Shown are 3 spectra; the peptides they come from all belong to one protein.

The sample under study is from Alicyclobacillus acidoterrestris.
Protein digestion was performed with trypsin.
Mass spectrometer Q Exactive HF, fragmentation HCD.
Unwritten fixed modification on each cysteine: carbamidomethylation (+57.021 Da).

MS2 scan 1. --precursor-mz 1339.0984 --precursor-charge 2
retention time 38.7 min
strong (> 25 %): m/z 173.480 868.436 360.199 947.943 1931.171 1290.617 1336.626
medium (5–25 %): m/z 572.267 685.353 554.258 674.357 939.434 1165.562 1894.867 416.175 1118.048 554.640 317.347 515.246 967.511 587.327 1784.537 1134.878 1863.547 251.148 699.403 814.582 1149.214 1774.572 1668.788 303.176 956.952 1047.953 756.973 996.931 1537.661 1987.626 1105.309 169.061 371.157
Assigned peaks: 303.176: y3, 360.199: y4, 416.175: b5, 515.246: b6, 554.258: b7-18, 572.267: b7, 587.327: y6, 674.357: y7, 685.353: b8, 868.436: y9, 947.943: y19-98(2+), 967.511: y10, 996.931: y19(2+), 1118.048: y23-98(2+), 1165.562: y12-98, 1336.626: y14-98, 1668.788: y17-98, 1894.867: y19-98
Candidates, best first:
1. ASGEAVGLPEGQFGNS(+79.97)EVGHSNIGAGR (prob. 99%)

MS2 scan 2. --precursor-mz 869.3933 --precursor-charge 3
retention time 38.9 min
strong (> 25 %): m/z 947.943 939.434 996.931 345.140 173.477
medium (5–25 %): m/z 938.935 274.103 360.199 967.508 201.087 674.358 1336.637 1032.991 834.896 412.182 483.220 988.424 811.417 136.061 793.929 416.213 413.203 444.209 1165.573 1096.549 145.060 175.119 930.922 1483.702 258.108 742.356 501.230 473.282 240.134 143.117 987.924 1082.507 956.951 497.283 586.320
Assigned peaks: 145.060: b2, 175.119: y1, 201.087: EA internal, 258.108: GEA internal, 274.103: b3, 345.140: b4, 360.199: y4, 412.182: PEGQ internal, 416.213: a5, 444.209: b5, 473.282: y5, 483.220: b6-18, 501.230: b6, 674.358: y7, 742.356: y15-98(2+), 811.417: y8, 834.896: y17-98(2+), 947.943: y19-98(2+), 967.508: y10, 987.924: y19-18(2+), 988.424: y19-17(2+), 996.931: y19(2+), 1032.991: y21-98(2+), 1096.549: y11, 1165.573: y12-98, 1336.637: y14-98, 1483.702: y15-98
Candidates, best first:
1. SGEAVGLPEGQFGNS(+79.97)EVGHSNIGAGR (prob. 99%)

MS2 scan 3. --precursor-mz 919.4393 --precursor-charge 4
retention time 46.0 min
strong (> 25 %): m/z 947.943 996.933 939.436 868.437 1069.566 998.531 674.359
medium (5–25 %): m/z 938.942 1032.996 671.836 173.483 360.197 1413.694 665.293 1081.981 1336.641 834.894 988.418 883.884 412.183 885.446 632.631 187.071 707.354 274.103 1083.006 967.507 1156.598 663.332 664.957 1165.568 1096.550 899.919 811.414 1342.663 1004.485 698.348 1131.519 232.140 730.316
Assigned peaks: 187.071: GE internal, 232.140: y2, 274.103: SGE internal, 360.197: y4, 412.183: PEGQ internal, 664.957: y19(3+), 665.293: y19(3+) 13C, 671.836: b13(2+), 674.359: y7, 698.348: b14-18(2+), 707.354: b14(2+), 811.414: y8, 834.894: y17-98(2+), 868.437: y9, 883.884: y17(2+), 885.446: b8, 947.943: y19-98(2+), 967.507: y10, 988.418: y19-17(2+), 996.933: y19(2+), 998.531: b9, 1004.485: y20-98(2+), 1032.996: y21-98(2+), 1069.566: b10, 1081.981: y21(2+), 1096.550: y11, 1131.519: y22(2+), 1156.598: b11, 1165.568: y12-98, 1336.641: y14-98, 1342.663: b13, 1413.694: b14
Candidates, best first:
1. ATYPHTTLLASGEAVGLPEGQFGNS(+79.97)EVGHSNIGAGR (prob. 99%)

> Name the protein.
2,3-bisphosphoglycerate-independent phosphoglycerate mutase (gpmI, T0D0V9).

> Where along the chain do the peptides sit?
ATYPHTTLLASGEAVGLPEGQFGNSEVGHSNIGAGR (50-85), ASGEAVGLPEGQFGNSEVGHSNIGAGR (59-85), SGEAVGLPEGQFGNSEVGHSNIGAGR (60-85).

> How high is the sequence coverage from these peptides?
Sequence coverage: 36/524 residues, 7%.